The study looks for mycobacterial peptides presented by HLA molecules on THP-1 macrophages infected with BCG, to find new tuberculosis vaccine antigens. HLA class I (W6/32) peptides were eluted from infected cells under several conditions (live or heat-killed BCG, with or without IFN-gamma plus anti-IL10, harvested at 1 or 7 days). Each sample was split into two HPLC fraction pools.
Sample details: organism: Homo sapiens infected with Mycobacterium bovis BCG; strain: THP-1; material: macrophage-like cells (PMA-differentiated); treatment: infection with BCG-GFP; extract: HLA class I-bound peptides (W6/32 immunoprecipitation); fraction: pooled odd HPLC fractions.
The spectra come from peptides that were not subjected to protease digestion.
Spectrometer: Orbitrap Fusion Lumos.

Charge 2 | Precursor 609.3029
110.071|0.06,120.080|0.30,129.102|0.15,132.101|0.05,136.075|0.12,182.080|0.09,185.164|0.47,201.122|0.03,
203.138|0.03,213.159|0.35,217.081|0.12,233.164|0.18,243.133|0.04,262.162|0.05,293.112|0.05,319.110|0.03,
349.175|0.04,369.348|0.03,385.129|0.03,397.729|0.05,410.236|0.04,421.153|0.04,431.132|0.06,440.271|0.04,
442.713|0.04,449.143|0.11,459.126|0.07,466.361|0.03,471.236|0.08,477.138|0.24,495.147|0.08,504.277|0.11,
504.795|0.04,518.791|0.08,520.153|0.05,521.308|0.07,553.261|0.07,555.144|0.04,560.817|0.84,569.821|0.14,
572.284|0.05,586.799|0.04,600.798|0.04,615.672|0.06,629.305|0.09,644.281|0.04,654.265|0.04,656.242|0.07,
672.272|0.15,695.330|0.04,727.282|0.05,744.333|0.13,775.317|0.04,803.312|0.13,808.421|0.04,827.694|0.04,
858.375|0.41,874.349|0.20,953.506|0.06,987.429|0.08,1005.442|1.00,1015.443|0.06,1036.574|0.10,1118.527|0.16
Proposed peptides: {"VLFNDGTHMAL": "99%"}
PTMs: none | Share of listed intensity explained: 43% | Backbone bonds with an ion: 10 of 10 | Observed mass: 1216.591 Da
Matched peaks:
- y1 +L, 132.101
- y2 +A, 203.138
- y4 +HM, 471.236
- y5 +T, 572.284
- y6 +G, 629.305
- y7 +D, 744.333
- y8 +N, 858.375
- y9 +F, 1005.442
- y10 +L, 1118.527
- b2 +VL, 213.159
- b8^2+, 442.713
- y9-H2O, 987.429
- a2, 185.164
- Imm-H, 110.071
- Imm-F, 120.080